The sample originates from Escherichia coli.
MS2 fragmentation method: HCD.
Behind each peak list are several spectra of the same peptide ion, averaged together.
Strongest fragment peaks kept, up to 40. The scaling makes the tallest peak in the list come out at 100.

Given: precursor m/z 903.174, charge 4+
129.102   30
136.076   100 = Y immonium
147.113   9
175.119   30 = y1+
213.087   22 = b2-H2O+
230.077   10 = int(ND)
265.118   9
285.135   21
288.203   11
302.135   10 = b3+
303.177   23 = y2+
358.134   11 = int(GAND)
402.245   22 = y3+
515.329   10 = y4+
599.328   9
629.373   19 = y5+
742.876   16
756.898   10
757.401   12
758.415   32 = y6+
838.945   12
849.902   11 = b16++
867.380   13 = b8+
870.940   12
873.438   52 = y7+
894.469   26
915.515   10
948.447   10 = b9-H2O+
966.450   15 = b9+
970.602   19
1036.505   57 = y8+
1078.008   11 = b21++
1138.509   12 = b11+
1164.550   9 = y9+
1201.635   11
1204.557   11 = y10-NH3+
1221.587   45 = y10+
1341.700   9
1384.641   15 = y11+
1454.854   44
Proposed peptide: ETALEGHEVGDKFDVAVGANDAYGQYDENLVQR
Reliability: 99%
Other contenders: nothing close
Monoisotopic mass: 3608.6655 Da; Matched intensity: 67%; From protein: FKBP-type peptidyl-prolyl cis-trans isomerase SlyD (slyD, P0A9K9); Protein positions: 46-78; Species: Escherichia coli